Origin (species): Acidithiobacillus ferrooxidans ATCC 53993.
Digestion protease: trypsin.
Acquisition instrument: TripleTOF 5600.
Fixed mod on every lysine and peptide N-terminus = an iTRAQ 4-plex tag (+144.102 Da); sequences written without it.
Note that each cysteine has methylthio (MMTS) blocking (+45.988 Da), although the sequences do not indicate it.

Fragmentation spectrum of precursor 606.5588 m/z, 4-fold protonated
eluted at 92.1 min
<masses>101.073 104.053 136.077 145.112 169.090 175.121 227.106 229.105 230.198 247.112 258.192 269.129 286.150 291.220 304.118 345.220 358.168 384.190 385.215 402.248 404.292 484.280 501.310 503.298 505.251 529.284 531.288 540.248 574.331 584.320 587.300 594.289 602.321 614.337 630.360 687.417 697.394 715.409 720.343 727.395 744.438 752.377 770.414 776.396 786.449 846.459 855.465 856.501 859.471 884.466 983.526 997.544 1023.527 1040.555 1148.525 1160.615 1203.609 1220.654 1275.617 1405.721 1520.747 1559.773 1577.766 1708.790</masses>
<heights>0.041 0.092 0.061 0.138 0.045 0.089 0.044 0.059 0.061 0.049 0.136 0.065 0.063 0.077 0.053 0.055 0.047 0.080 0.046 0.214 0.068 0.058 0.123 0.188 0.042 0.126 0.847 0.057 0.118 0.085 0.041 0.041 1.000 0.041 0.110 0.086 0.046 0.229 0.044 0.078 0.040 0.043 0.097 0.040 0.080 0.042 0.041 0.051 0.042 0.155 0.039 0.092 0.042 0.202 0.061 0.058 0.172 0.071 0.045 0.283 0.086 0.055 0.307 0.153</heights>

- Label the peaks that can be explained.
  175.12 y1, 501.31 y4, 630.36 y5, 786.45 y6, 529.28 y9^2, 1220.65 y10, 1405.72 y12, 1520.75 y13, 1577.77 y14, 1708.79 y15, 258.19 b1, 345.22 b2, 402.25 b3, 531.29 b4, 602.32 b5, 715.41 b6, 846.46 b7, 286.15 y2-NH3, 385.22 y3-NH3, 484.28 y4-NH3, 884.47 y7-NH3, 983.53 y8-NH3, 1040.56 y9-NH3, 1203.61 y10-NH3, 752.38 y13-NH3^2, 1559.77 y14-H2O, 584.32 b5-H2O, 697.39 b6-H2O, 230.20 a1, 574.33 a5, 687.42 a6, 104.05 imm M, 136.08 imm Y

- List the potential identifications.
  LSGEALMGDGQYGVDREVVQR
Match confidence: 99%

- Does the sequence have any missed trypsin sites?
  1 found, after R16.

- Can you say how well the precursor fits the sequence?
  m/z (calc) = 606.5581; error = +1.2 ppm.

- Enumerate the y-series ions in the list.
  y1, y4, y5, y6, y9, y10, y12, y13, y14 and y15.